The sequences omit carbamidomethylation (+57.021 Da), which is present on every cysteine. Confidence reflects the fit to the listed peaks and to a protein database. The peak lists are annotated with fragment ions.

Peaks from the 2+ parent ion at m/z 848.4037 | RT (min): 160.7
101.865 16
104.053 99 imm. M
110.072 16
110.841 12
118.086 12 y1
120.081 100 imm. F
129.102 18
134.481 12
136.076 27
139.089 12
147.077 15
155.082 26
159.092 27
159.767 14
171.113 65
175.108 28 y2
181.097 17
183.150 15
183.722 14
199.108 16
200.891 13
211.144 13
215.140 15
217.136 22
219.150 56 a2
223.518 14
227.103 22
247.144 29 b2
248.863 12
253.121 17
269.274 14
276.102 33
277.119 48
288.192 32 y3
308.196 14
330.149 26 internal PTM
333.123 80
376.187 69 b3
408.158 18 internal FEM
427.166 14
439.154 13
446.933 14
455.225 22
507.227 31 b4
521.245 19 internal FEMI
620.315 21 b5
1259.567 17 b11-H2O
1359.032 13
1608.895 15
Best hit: VFEMIESQDPTMIGV, very strong, 99%
Modified residues: none; Precursor error: +1.9 ppm; Intensity explained: 43%; Protein: 26S proteasome non-ATPase regulatory subunit 5 (PSMD5, Q16401); Neutral mass: 1694.793 Da

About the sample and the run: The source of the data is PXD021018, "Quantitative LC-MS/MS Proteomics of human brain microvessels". Sample from Homo sapiens. Recorded for this sample: material: brain microvessels; extract: tryptic peptides (FASP). Enzymatic digestion was performed using trypsin. Spectra were recorded on Q Exactive HF using HCD fragmentation.